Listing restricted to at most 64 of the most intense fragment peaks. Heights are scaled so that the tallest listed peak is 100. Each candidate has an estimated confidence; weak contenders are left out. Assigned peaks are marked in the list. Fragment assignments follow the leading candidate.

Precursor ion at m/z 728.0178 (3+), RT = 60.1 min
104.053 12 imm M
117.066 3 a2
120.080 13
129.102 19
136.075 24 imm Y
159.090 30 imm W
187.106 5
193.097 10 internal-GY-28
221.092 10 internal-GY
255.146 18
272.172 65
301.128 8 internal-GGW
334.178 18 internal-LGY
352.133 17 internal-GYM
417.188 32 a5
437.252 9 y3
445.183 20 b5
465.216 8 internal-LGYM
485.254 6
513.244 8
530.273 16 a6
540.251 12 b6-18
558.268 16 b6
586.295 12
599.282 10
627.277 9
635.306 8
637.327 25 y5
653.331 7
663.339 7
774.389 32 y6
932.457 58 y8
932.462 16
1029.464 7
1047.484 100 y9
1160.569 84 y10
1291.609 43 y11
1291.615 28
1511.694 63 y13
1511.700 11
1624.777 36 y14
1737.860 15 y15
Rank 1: SGGGWLLGYMIDGTHAEYVR, very high, 99%
PTMs: none
Theoretical neutral mass: 2181.0313 Da
Error: +0.1 ppm
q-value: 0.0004
Precursor neutral mass: 2181.032 Da
Termini: one end was not made by the enzyme
Order not fixed by the main ion series: S1-W5, G8-Y9, G13-T14, A16-E17, Y18-R20

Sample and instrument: Proteins were subjected to digestion with trypsin.